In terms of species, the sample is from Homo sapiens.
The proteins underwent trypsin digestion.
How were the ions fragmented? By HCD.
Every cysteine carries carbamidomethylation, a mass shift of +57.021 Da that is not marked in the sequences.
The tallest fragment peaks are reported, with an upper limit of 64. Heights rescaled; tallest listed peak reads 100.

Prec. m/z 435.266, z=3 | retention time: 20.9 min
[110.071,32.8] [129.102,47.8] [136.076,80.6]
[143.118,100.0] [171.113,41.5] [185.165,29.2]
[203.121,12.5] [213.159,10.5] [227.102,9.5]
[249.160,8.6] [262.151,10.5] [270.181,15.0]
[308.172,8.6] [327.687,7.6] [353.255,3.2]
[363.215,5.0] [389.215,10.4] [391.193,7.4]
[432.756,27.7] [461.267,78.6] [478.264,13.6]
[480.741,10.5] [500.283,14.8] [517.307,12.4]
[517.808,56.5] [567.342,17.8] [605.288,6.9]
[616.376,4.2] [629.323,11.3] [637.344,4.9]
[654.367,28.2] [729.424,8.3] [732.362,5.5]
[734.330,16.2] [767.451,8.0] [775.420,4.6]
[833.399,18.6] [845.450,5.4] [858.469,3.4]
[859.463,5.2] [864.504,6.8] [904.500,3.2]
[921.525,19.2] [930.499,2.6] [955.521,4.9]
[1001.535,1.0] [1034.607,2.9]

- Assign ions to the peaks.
  110.071 (imm(H)) | 129.102 (y1-18) | 143.118 (a2) | 171.113 (b2) | 185.165 (int. LV-28) | 213.159 (int. LV) | 270.181 (b3) | 327.687 (y5(2+)) | 389.215 (y3) | 432.756 (y7(2+)) | 461.267 (y8(2+)) | 500.283 (y4-17) | 517.307 (y4) | 517.808 (y9(2+)) | 567.342 (y10(2+)) | 637.344 (y5-17) | 654.367 (y5) | 767.451 (y6) | 864.504 (y7) | 904.500 (y8-17) | 921.525 (y8) | 1034.607 (y9)

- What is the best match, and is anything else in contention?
  1. GLVLGPIHKNQK, 0.99

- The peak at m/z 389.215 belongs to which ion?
  At m/z 389.215: y3, corresponding to the last 3 residues (NQK), charge 1+.